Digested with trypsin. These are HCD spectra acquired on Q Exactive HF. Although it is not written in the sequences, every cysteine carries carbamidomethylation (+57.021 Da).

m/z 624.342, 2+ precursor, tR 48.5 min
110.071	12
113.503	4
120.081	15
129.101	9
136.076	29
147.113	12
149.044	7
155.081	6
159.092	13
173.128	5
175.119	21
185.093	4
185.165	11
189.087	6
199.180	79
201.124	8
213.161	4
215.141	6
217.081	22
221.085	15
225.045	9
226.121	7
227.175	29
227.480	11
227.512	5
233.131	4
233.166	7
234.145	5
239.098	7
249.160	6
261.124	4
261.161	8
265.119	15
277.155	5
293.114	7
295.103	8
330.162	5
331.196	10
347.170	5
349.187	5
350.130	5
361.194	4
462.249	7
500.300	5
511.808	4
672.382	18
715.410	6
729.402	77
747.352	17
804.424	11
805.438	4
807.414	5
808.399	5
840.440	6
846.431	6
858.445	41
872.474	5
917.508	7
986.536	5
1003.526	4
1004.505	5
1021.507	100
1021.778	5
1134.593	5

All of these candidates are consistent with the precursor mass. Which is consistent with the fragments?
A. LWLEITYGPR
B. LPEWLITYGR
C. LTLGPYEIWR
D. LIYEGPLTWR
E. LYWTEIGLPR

Option D. Number of matched b and y ions: 2 for A, 2 for B, 4 for C, 9 for D and 3 for E.

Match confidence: 99%
Fragment annotation: immonium Y (136.076); internal GP (155.081); immonium W (159.092); y1 (175.119); a2 (199.180); b2 (227.175); internal IY-CO (249.160); internal YE-CO (265.119); internal IY (277.155); internal YE (293.114); y2 (361.194); y3 (462.249); y5 (672.382); y6 (729.402); y7-H2O (840.440); y7 (858.445); y8 (1021.507); y9 (1134.593)